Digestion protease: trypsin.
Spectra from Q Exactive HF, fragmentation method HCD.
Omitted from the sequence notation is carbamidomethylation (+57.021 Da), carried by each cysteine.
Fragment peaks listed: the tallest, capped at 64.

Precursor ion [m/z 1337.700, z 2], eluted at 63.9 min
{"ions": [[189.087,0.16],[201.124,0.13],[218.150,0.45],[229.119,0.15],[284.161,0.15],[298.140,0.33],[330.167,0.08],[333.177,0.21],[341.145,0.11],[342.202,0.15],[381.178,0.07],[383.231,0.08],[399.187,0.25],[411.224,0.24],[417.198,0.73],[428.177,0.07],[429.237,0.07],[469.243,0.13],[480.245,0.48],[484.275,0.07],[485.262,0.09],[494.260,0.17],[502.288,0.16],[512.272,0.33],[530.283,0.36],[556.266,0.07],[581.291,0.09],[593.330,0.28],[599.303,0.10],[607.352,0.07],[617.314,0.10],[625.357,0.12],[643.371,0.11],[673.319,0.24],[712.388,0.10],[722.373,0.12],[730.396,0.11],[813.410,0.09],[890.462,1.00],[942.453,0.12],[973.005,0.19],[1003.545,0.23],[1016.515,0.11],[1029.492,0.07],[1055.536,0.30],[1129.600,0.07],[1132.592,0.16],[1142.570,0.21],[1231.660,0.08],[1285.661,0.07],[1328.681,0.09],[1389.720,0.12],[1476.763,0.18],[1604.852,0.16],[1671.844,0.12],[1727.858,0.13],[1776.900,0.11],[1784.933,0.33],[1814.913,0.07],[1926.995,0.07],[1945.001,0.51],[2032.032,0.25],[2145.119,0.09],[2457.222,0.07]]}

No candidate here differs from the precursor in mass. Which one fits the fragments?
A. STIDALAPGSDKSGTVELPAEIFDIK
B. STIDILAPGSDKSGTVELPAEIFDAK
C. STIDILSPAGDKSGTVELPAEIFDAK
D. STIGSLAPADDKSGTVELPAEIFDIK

Answer: C
Count of matched b and y ions: 3 for A, 24 for B, 28 for C and 1 for D.

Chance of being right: 99%
Assignments: b2 189.09, y2-NH3 201.12, y2 218.15, int(ID) 229.12, b3-H2O 284.16, int(PAE) 298.14, int(TID) 330.17, y3 333.18, int(PAGD) 341.15, int(IDI) 342.20, b4-H2O 399.19, int(ELPA) 411.22, b4 417.20, int(DILS) 429.24, int(PAGDK) 469.24, y4 480.25, a5 502.29, b5-H2O 512.27, b5 530.28, y5 593.33, b6-H2O 625.36, b6 643.37, int(PAEIFD) 673.32, b7-H2O 712.39, y6 722.37, b7 730.40, y8 890.46, y19++ 973.01, y9 1003.55, y20++ 1016.52, y22++ 1129.60, y10 1132.59, y11 1231.66, b13 1285.66, precursor-H2O++ 1328.68, y13 1389.72, y14 1476.76, y15 1604.85, b17 1671.84, y17 1776.90, b18 1784.93, y19-H2O 1927.00, y19 1945.00, y20 2032.03, y21 2145.12, b24 2457.22